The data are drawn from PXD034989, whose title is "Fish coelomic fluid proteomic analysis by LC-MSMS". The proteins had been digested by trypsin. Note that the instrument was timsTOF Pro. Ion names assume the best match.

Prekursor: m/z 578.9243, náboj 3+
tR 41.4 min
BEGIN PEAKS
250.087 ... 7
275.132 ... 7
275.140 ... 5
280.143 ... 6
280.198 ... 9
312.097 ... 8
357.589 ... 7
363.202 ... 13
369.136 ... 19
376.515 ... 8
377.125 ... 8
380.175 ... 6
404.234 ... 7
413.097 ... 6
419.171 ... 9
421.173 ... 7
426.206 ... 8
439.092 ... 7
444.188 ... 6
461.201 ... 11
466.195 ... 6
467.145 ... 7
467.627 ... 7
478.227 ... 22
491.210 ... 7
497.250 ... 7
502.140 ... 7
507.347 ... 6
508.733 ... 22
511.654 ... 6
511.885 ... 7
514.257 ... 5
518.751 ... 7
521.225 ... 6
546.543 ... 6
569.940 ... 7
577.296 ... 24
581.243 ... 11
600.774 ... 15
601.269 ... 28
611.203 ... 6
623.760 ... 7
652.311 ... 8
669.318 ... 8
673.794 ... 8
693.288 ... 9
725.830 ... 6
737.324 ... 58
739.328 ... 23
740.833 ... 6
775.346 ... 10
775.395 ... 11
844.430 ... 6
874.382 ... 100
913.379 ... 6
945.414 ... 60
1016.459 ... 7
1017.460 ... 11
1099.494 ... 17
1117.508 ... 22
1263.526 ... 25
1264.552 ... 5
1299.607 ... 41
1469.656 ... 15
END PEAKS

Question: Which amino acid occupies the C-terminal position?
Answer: The residue is arginine (R).

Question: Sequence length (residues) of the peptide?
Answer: The peptide is 15 residues long.

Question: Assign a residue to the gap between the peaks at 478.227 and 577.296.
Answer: Subtraction gives 99.069, which matches the residue mass of valine (V) (99.068).

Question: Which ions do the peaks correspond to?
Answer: {"363.202": "y(3)", "478.227": "y(4)", "577.296": "y(5)", "737.324": "y(6)", "874.382": "y(7)", "945.414": "y(8)", "1016.459": "y(9)", "508.733": "y(9)^2+", "1117.508": "y(10)", "1264.552": "y(11)", "775.346": "y(13)^2+", "461.201": "y(4)-NH3", "280.143": "y(5)-H2O^2+", "1099.494": "y(10)-H2O", "1299.607": "y(12)-CH4SO", "673.794": "y(12)-NH3^2+", "491.210": "b(9)-NH3^2+", "369.136": "int. AHC[+57.0215]"}

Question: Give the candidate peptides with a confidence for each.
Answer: ANWVM[+15.9949]TAAHC[+57.0215]VDTSR 99%